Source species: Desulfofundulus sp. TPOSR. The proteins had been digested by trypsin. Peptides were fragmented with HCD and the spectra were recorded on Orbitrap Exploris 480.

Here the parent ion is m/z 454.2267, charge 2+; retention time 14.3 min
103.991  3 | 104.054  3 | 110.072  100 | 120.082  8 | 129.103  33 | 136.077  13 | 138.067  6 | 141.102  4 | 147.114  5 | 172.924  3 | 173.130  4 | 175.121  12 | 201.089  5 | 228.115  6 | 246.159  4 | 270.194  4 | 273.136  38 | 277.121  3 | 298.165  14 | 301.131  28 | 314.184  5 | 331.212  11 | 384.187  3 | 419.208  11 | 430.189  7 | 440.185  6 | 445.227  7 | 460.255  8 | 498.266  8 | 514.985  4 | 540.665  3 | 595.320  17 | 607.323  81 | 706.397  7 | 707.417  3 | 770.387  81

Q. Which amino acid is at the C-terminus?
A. It is arginine (R).

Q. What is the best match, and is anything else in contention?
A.
* HYFEVGR 0.99

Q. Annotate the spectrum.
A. {"175.121": "y1", "331.212": "y3", "460.255": "y4", "607.323": "y5", "770.387": "y6", "301.131": "b2", "314.184": "y3-NH3", "430.189": "b3-H2O", "273.136": "a2", "445.227": "parent-H2O^2+", "277.121": "int(FE)", "440.185": "int(YFE)", "110.072": "H immonium", "120.082": "F immonium", "136.077": "Y immonium"}

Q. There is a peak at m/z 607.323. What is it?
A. m/z 607.323 is due to y5, that is, the last 5 residues (FEVGR), charge 1+.